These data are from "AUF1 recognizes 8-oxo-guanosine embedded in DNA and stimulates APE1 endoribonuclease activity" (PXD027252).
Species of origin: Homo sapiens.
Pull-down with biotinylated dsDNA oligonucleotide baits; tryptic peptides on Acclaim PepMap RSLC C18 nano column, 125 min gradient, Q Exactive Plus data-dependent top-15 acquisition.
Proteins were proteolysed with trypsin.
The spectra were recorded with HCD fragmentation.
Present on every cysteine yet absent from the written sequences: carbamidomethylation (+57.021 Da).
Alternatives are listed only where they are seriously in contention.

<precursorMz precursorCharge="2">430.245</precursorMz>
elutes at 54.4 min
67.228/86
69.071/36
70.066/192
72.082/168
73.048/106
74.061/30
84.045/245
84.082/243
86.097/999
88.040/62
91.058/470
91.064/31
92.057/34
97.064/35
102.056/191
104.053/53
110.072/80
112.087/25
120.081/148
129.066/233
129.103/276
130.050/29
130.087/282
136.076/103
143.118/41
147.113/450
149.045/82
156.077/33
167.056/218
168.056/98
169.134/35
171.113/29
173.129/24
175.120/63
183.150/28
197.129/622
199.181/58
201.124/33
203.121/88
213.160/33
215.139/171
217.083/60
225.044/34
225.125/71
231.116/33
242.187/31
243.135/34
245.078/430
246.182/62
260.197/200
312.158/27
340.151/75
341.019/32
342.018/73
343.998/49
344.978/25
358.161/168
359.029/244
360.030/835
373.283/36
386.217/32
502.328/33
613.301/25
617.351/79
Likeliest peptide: EIDELIK
Reliability: 0.98
Modified residues: none | Chemical formula: C38H66N8O14 | Calculated mass: 858.4698 Da | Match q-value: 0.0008 | Residues the ladder does not order: E1-I2
Peak identities: E-H2O immonium 84.045, K-NH3 immonium 84.082, L/I immonium 86.097, D immonium 88.040, a1 102.056, y1-H2O 129.103, y1-NH3 130.087, y1 147.113, a2 215.139, b2-H2O 225.125, y2-H2O 242.187, b2 243.135, y2 260.197, b3-H2O 340.151, b3 358.161, y3 373.283, y4 502.328, y5 617.351